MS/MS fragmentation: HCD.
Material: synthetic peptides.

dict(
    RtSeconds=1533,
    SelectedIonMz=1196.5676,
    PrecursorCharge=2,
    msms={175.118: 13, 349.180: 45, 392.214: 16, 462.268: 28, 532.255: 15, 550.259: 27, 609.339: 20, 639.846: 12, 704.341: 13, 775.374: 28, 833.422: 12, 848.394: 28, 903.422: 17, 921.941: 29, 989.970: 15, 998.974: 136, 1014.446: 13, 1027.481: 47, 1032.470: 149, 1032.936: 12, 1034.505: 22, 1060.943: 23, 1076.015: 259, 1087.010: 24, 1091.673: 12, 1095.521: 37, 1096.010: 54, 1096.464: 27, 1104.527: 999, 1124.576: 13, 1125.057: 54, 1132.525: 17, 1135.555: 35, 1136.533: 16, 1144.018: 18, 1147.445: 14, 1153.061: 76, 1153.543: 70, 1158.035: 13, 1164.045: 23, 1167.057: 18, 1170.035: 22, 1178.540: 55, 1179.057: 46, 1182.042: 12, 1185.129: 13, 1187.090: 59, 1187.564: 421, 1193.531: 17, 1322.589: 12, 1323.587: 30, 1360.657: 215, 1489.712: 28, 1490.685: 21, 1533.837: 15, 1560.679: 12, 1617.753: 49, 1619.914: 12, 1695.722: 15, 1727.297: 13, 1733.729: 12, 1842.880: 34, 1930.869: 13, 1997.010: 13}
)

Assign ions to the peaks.
175.118 -> y1 +R, 349.180 -> y3 +SS, 462.268 -> y4 +I, 609.339 -> y5 +F, 833.422 -> y7 +SH, 1034.505 -> y10 +GGS, 1135.555 -> y11 +T, 1360.657 -> y14 +PGA, 1489.712 -> y15 +E, 1617.753 -> y17 +GA, 1842.880 -> y20 +PGA, 921.941 -> y20++, 998.974 -> y22++ +PG, 1027.481 -> y23++ +G, 1076.015 -> y24++ +P, 1104.527 -> y25++ +G, 1153.061 -> y26++ +P, 550.259 -> b7, 704.341 -> b9 +PG, 775.374 -> b10 +A, 903.422 -> b12 +GA, 1032.470 -> b13 +E, 1930.869 -> b23, 989.970 -> y22-H2O++, 1095.521 -> y25-H2O++, 1096.010 -> y25-NH3++, 532.255 -> b7-H2O, 1014.446 -> b13-H2O, 1187.564 -> p-H2O++

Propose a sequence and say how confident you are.
- SPGPGPGPGAGAEPGATGGSSHFISSR	firm, 99%

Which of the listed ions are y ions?
y1, y3, y4, y5, y7, y10, y11, y14, y15, y17, y20, y22, y23, y24, y25 and y26.

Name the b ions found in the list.
b7, b9, b10, b12, b13 and b23.

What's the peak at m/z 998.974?
Ion: y22++. m/z: 998.974. Corresponds to the last 22 residues (PGPGAGAEPGATGGSSHFISSR), charge 2+.